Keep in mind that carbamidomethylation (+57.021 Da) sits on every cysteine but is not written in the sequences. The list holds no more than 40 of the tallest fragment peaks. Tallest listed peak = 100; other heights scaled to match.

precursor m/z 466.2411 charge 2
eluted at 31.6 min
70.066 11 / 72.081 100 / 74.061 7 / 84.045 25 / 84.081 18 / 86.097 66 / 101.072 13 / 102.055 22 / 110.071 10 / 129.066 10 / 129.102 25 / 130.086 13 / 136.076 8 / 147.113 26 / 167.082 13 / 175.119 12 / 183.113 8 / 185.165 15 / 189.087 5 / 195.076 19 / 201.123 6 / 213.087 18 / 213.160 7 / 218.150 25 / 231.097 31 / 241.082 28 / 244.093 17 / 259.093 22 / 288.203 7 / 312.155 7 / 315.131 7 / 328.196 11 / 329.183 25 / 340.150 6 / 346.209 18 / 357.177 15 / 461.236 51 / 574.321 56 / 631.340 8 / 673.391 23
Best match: EEVLDQAK 0.99
PTMs: none
Elemental formula: C39H66N10O16
Theoretical neutral mass: 930.4658 Da
Precursor error: +2.0 ppm
Bond coverage: 6 of 7
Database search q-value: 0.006
Taxon: Caenorhabditis elegans
Observed mass: 930.468 Da
Peak annotations: y1 at 147.11 | y2 at 218.15 | y3 at 346.21 | y4 at 461.24 | y5 at 574.32 | y6 at 673.39 | b2 at 259.09 | y1-H2O at 129.10 | y1-NH3 at 130.09 | y2-NH3 at 201.12 | y3-NH3 at 329.18 | y6-H2O^2 at 328.20 | b2-H2O at 241.08 | b3-H2O at 340.15 | a1 at 102.06 | a2 at 231.10 | int VL-CO at 185.17 | int VL at 213.16 | int DQ at 244.09 | int DQA at 315.13 | int LDQ at 357.18 | immonium V at 72.08 | immonium E-H2O at 84.05 | immonium K-NH3 at 84.08 | immonium L/I at 86.10 | immonium Q at 101.07

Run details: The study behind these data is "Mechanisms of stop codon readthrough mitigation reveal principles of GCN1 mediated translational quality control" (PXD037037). The study covers Caenorhabditis elegans and Homo sapiens. Protease for the digest: trypsin. Precursors were fragmented using HCD; instrument: Q Exactive HF.